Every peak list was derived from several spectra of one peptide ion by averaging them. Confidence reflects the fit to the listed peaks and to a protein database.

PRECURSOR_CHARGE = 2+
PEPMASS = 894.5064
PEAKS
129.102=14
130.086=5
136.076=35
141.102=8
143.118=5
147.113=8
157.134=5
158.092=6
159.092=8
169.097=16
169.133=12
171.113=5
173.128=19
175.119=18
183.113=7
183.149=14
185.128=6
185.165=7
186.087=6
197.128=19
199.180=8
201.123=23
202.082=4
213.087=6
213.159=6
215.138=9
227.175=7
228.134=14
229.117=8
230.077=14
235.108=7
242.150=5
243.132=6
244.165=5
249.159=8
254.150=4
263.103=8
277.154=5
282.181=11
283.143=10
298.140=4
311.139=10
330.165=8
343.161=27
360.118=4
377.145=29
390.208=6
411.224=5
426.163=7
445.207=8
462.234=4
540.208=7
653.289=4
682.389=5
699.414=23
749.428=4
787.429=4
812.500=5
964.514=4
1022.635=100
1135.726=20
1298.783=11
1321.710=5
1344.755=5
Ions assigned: y1 = 175.119, y4 = 390.208, y7 = 699.414, y8 = 812.500, y10 = 1022.635, y11 = 1135.726, y12 = 1298.783, b2 = 228.134, b3 = 343.161, b5 = 653.289, y1-NH3 = 158.092, y7-NH3 = 682.389, int NDF = 377.145, int DFY = 426.163, int NDFY = 540.208, imm Y = 136.076
Rank 1: INDFYLPLLPVIGTGR
Probability: 0.99
Also possible: none found
Modifications: none; Molecular formula: C85H134N20O22; Calculated mass: 1786.9982 Da; Share of listed intensity explained: 45%; Residues whose order the peaks leave open: I1-N2, P7-L8, P10-I12, G13-G15

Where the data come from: organism=Escherichia coli. Fragmented using HCD.